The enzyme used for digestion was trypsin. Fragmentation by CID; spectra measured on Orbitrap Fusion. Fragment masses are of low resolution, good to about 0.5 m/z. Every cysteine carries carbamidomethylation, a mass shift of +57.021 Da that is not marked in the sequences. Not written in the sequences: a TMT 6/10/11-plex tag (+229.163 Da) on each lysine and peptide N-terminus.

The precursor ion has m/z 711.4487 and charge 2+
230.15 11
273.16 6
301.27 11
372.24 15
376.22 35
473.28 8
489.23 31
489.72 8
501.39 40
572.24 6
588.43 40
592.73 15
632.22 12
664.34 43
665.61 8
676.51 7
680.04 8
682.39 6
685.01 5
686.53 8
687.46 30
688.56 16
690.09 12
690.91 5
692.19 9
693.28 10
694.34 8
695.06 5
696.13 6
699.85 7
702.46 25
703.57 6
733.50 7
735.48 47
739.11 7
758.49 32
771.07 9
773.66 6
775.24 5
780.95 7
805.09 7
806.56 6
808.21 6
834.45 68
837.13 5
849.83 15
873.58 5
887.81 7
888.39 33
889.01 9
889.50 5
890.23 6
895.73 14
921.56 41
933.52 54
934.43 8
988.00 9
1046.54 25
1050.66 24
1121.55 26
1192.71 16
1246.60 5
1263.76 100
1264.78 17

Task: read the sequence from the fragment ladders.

Precursor m/z 711.4487, charge 2+, neutral mass 1420.883 Da.

Reading from the C-terminal end, the y series starts at water plus a proton (19.018):
y1 376.22: +357.20 = K(+229.16)
y2 489.23: +113.01 = L/I
y3 588.43: +99.20 = V
y4 687.46: +99.03 = V
y5 758.49: +71.03 = A
y6 921.56: +163.07 = Y
y7 1050.66: +129.10 = E
y8 1121.55: +70.89 = A
From the last y ion to the whole peptide (MH+): 300.34 = A with the terminal +229.16

The b series goes from the N-terminus, and its starting value is a proton (1.007):
b1 301.27: +300.26 = A with the terminal +229.16
b2 372.24: +70.97 = A
b3 501.39: +129.15 = E
b4 664.34: +162.95 = Y
b5 735.48: +71.14 = A
b6 834.45: +98.97 = V
b7 933.52: +99.07 = V
b8 1046.54: +113.02 = L/I
Interval from the last b ion to the full peptide (MH+ less H2O): 357.34 = K(+229.16)

Match: AAEYAVVLK, calculated mass 1420.870 Da. These steps cannot tell L from I.

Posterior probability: 0.99
Annotated peaks:
mz,ion
273.16,a1
301.27,b1
372.24,b2
376.22,y1
473.28,a3
489.23,y2
501.39,b3
588.43,y3
664.34,b4
687.46,y4
688.56,y4+i
702.46,prec-18^2
735.48,b5
758.49,y5
834.45,b6
921.56,y6
933.52,b7
934.43,b7+i
1046.54,b8
1050.66,y7
1121.55,y8